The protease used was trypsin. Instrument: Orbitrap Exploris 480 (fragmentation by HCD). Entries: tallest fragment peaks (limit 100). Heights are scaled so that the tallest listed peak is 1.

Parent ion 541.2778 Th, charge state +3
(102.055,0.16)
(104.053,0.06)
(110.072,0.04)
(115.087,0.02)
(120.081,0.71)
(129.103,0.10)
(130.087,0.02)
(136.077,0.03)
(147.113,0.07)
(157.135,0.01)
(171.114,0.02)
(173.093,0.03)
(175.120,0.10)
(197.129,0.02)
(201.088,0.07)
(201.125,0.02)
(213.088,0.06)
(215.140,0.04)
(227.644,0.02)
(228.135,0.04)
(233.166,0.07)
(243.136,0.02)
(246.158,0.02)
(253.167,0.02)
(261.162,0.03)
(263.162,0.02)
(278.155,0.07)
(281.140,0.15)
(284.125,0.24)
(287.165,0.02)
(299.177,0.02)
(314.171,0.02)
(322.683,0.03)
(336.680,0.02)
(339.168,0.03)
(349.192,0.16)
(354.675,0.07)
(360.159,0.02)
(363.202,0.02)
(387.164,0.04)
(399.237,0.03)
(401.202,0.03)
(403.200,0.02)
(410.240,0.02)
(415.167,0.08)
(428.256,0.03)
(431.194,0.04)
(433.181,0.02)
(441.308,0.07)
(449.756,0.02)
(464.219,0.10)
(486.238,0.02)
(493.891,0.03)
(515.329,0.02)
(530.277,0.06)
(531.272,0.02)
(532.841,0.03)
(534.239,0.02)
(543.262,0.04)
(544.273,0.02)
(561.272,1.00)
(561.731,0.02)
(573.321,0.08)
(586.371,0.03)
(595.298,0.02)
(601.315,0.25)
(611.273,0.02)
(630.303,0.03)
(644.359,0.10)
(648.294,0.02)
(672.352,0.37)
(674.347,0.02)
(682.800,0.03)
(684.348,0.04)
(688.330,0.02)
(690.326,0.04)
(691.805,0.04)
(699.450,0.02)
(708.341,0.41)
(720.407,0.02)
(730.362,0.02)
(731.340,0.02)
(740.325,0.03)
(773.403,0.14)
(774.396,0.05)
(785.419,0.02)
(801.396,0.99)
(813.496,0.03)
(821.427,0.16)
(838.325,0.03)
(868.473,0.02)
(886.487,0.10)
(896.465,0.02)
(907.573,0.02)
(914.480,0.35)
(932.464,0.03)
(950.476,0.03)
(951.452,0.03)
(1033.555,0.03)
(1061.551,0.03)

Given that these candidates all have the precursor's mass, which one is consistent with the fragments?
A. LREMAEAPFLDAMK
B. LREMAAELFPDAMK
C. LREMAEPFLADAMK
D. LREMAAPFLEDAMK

B.

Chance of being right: 0.99
Identified fragments:
- 102.055: imm(E)
- 104.053: imm(M)
- 120.081: imm(F)
- 129.103: y1-H2O
- 130.087: y1-NH3
- 147.113: y1
- 173.093: int. AE-CO
- 201.088: int. AE
- 213.088: int. PD
- 215.140: int. EL-CO
- 233.166: int. LF-CO
- 243.136: int. EL
- 253.167: b2-NH3
- 261.162: int. LF
- 278.155: y2
- 281.140: y5++
- 284.125: int. PDA
- 314.171: int. AEL
- 336.680: b6++
- 349.192: y3
- 354.675: y6++
- 360.159: int. FPD
- 399.237: b3
- 401.202: b7++
- 415.167: int. PDAM
- 431.194: int. FPDA
- 464.219: y4
- 530.277: b4
- 543.262: y5-H2O
- 561.272: y5
- 573.321: a5
- 601.315: b5
- 644.359: a6
- 672.352: b6
- 690.326: y6-H2O
- 708.341: y6
- 773.403: a7
- 801.396: b7
- 821.427: y7
- 886.487: a8
- 896.465: b8-H2O
- 914.480: b8
- 932.464: y8-H2O
- 950.476: y8
- 1033.555: a9
- 1061.551: b9